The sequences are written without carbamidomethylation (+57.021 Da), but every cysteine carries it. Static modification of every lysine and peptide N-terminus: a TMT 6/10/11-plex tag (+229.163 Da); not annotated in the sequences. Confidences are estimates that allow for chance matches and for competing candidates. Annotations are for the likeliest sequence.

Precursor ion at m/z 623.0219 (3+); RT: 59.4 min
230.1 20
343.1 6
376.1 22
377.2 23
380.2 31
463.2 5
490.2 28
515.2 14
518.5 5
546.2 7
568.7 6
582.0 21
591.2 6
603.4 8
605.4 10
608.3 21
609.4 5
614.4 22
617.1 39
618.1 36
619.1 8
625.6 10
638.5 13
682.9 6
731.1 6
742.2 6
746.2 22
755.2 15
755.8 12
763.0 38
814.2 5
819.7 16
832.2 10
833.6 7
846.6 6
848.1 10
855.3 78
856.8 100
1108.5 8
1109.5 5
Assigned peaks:
376.1	y1
380.2	y4++
518.5	y6++
568.7	y7++
625.6	y8++
682.9	y9++
763.0	y10++
343.1	b1
731.1	b4
832.2	b5
490.2	b6++
1108.5	b7
746.2	b10++
515.2	y2-NH3
614.4	y3-NH3
814.2	b5-H2O
617.1	precursor-H2O+++
1109.5	b7 isotope
Candidates, best first:
  LCDLTFEQVRK, probability 0.99
Modifications: only the fixed ones
Share of listed intensity explained: 39%
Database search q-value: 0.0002
Species: Mus musculus
Precursor neutral mass: 1866.044 Da
Order taken from the database: Q8-R10

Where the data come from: This one is from Mus musculus. The sample was digested using trypsin. Tandem mass spectra were obtained by CID. The fragment scans are low resolution (about ±0.5 m/z).